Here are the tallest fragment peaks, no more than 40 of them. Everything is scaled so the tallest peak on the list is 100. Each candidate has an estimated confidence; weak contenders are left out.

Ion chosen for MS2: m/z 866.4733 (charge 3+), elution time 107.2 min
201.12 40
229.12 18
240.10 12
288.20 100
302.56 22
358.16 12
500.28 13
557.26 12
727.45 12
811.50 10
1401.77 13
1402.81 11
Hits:
1. DLEQAAVITGPTPLHGADIVVPDLR: probable
Formula: C115H189N31O37
Monoisotopic mass: 2596.3861 Da
Precursor mass error: +4.6 ppm
Bond coverage: 7 of 24
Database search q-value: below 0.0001
Protein match: UDP-N-acetylglucosamine 1-carboxyvinyltransferase (murA, A0ACD4B1I0)
Observed mass: 2596.398 Da
Order not shown by the fragments: D1-L2, Q4-A5, A6-T12, P13-D18, I19-V21, P22-D23, L24-R25
Annotated peaks:
mz,ion
201.12,a2
229.12,b2
288.20,y2
358.16,b3
500.28,y4
557.26,b5
811.50,y7
1401.77,y13

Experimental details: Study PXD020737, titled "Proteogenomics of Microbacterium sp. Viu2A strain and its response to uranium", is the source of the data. Sampled organism(s): Microbacterium sp. Proteins were cut into peptides with trypsin. Spectrometer: Q Exactive HF.